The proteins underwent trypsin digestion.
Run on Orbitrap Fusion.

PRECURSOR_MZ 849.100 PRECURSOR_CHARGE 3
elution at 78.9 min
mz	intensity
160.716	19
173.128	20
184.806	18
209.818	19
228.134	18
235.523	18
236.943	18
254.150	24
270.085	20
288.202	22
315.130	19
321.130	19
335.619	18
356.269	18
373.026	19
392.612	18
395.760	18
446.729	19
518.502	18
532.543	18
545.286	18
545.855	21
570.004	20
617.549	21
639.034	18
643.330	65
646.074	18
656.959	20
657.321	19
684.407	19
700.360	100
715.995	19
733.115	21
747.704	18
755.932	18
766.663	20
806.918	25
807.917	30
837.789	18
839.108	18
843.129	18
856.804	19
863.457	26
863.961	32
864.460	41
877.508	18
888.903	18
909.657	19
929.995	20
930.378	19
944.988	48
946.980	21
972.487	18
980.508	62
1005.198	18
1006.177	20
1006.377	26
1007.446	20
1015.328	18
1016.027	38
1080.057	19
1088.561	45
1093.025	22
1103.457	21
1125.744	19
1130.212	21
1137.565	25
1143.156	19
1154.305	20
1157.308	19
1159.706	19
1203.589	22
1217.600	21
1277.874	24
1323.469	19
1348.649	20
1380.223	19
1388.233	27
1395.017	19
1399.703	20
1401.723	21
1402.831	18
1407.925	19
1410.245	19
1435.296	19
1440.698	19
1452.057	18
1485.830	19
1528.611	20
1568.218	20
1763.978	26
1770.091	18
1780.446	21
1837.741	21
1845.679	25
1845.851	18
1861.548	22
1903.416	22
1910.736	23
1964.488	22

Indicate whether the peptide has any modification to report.
No modification to report.

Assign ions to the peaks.
y5 = 643.330; y9 = 1088.561; y10 = 1203.589; y12 = 1399.703; y12(2+) = 700.360; y14(2+) = 806.918; y15(2+) = 863.457; y16(2+) = 944.988; y17(2+) = 980.508; y18(2+) = 1016.027; y19(2+) = 1080.057; y20(2+) = 1137.565; b7 = 657.321; b3-18 = 254.150; b14-17 = 1440.698; a2 = 173.128; internal ADQ = 315.130; y15(2+) isotope = 863.961; y15(2+) 2nd isotope = 864.460

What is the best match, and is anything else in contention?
{"LSADQAAYINVPVDGPYKPAHYR": "99%"}

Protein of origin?
Adenosylhomocysteinase (CHLRE_03g204250v5, A8IXE0), residues 460 to 482.